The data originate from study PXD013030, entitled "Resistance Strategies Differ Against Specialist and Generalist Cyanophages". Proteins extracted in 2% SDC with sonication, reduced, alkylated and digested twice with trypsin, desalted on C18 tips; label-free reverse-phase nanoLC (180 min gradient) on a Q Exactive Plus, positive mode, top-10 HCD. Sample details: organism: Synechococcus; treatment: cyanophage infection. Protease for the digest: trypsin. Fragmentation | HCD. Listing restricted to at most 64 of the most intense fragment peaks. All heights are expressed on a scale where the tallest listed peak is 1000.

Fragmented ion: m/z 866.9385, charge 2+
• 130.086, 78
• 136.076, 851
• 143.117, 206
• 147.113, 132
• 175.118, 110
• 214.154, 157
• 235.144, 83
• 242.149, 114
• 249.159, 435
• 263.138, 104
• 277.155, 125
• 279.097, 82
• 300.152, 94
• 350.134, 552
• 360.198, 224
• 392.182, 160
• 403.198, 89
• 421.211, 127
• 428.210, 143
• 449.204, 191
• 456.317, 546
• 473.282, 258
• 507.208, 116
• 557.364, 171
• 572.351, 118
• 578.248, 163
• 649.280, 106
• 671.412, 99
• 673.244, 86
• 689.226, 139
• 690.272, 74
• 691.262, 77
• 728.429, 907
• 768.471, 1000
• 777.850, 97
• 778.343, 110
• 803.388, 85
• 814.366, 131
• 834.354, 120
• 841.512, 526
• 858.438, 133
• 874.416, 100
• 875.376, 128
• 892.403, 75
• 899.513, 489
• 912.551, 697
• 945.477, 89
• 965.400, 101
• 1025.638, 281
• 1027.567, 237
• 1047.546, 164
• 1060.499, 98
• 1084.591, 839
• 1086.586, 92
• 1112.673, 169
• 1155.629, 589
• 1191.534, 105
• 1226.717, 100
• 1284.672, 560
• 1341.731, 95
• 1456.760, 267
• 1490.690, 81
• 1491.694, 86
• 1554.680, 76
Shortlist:
- ADYVEAGQMPVVLANR (confident)
Elemental formula: C75H121N21O24S | Theoretical neutral mass: 1731.8614 Da | Explained intensity: 48% | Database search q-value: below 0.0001 | Order not shown by the fragments: A1-Y3, A14-N15
Fragment matches: y_1 at 175.118 | y_3 at 360.198 | y_4 at 473.282 | y_5 at 572.351 | y_6 at 671.412 | y_7 at 768.471 | y_8 at 899.513 | y_9 at 1027.567 | y_10 at 1084.591 | y_11 at 1155.629 | y_12 at 1284.672 | b_3 at 350.134 | b_4 at 449.204 | b_5 at 578.248 | b_6 at 649.280 | b_8 at 834.354 | b_9 at 965.400 | internal YV-CO at 235.144 | internal YV at 263.138 | internal DY at 279.097 | internal VEA at 300.152 | Y immonium at 136.076
Probable co-eluting peptide: IYDDNSLAIGNTPLVK, charge 2, m/z 866.96; its peaks: y_1 at 147.113 | b_2 at 277.155 | b_3 at 392.182 | y_4 at 456.317 | b_4 at 507.208 | y_5 at 557.364 | y_7 at 728.429 | y_8 at 841.512 | b_8 at 892.403 | y_9 at 912.551 | y_10 at 1025.638 | y_13 at 1341.731 | y_14 at 1456.760